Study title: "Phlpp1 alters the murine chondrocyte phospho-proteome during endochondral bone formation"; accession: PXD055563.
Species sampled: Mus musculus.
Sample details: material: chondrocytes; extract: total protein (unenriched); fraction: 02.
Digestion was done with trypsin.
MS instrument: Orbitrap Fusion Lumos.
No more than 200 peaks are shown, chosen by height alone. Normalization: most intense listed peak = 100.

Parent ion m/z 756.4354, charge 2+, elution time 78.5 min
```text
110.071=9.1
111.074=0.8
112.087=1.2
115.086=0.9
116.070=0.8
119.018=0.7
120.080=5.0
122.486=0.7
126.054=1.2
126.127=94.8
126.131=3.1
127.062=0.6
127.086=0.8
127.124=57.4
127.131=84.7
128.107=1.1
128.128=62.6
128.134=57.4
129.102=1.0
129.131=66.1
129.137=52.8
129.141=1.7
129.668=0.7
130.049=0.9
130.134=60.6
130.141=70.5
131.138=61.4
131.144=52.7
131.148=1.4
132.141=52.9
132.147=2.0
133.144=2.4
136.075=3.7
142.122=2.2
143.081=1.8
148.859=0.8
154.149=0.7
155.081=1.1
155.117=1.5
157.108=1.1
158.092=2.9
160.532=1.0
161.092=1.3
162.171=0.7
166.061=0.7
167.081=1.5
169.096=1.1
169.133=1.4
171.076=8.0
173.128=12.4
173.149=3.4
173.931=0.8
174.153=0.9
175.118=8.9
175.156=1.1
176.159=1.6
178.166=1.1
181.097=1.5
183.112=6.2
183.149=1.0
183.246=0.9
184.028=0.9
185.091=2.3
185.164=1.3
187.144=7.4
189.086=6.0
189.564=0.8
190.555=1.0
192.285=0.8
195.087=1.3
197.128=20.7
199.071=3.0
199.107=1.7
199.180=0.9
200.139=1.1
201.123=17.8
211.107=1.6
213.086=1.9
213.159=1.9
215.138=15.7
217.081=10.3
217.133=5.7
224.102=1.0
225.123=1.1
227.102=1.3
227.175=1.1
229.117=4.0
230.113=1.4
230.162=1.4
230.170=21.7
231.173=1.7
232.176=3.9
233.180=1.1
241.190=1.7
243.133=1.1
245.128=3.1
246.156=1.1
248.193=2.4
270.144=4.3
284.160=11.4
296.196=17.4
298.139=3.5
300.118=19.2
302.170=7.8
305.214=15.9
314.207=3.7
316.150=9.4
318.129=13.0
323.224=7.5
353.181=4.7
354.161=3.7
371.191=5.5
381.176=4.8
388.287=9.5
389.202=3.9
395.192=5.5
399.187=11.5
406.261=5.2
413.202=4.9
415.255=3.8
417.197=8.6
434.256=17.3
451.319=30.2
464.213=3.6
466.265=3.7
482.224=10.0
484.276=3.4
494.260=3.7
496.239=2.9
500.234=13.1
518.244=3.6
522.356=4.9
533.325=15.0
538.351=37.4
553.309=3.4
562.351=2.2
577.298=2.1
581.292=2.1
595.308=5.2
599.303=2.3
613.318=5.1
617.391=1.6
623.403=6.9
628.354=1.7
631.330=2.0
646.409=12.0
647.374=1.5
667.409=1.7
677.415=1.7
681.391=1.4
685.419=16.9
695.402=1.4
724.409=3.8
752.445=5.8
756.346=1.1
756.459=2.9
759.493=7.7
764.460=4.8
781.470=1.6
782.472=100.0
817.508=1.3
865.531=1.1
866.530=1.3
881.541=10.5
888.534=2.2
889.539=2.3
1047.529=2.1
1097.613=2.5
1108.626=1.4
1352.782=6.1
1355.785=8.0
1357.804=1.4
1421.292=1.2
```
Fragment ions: 451.319: y1, 538.351: y2, 685.419: y3, 782.472: y4, 881.541: y5, 1097.613: y7, 215.138: b2, 314.207: b3, 415.255: b4, 631.330: b6, 667.409: y3-H2O, 764.460: y4-H2O, 197.128: b2-H2O, 296.196: b3-H2O, 484.276: b5-H2O, 613.318: b6-H2O, 187.144: a2, 284.160: internal TVT-H2O, 298.139: internal SEV-H2O, 300.118: internal TSE-H2O, 302.170: internal TVT, 316.150: internal SEV, 318.129: internal TSE, 389.202: internal TVTS, 413.202: internal SEVP, 417.197: internal VTSE, 120.080: F immonium, 305.214: intact tag, 126.127: tag reporter, 126.131: tag reporter, 127.124: tag reporter, 127.131: tag reporter, 128.128: tag reporter, 128.134: tag reporter, 129.131: tag reporter, 129.137: tag reporter, 129.141: tag reporter, 130.134: tag reporter, 130.141: tag reporter, 131.138: tag reporter, 131.144: tag reporter, 131.148: tag reporter, 132.141: tag reporter, 132.147: tag reporter, 133.144: tag reporter
Suggested sequence: ITVTSEVPFSK(+304.21)
Match probability: 99%
Modified residues: a TMTpro tag on K11
Precursor error: -0.3 ppm
Intensity explained: 73%
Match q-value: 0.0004
Residues the ladder does not order: I1-T2, S5-E6